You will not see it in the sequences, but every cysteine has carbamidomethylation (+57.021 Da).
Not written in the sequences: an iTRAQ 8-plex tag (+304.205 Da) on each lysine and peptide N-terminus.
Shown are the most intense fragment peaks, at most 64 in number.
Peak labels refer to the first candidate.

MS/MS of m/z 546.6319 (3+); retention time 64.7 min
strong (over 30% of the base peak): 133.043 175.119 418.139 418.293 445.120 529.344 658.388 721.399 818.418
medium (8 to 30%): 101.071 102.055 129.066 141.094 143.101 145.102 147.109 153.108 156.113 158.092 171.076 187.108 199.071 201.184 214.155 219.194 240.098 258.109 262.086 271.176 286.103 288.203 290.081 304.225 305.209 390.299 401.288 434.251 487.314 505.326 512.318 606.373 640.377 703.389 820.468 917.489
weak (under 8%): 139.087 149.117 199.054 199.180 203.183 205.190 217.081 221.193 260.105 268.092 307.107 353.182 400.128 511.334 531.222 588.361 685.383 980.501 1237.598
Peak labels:
101.071 → imm(Q)
102.055 → imm(E)
133.043 → imm(C(cam))
158.092 → y1-17
175.119 → y1
199.071 → int. TD-18
217.081 → int. TD
240.098 → int. EQ-18
258.109 → int. EQ
260.105 → int. VC
262.086 → int. CE-28
271.176 → y2-17
288.203 → y2
290.081 → int. CE
305.209 → whole tag
390.299 → a1
400.128 → int. CEQ-18
401.288 → y3
418.139 → int. CEQ
418.293 → b1
487.314 → b2-18
505.326 → b2
511.334 → y4-18
512.318 → y4-17
529.344 → y4
531.222 → int. CEQI
588.361 → b3-18
606.373 → b3
640.377 → y5-18
658.388 → y5
703.389 → b4-18
721.399 → b4
818.418 → y6
820.468 → b5
917.489 → y7
980.501 → b6
1237.598 → b8
Shortlist:
#1 LSTDVCEQILR | 99%
Chemical formula: C62[13C]7H120N19[15N]O23S
Share of listed intensity explained: 76%
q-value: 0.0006

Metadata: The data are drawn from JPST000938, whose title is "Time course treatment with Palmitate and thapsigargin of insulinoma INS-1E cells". Organism: Rattus rattus. Sample details: material: INS-1E insulinoma cells; strain: INS-1E. Enzyme: trypsin. How were the spectra acquired? On LTQ Orbitrap Velos, using HCD.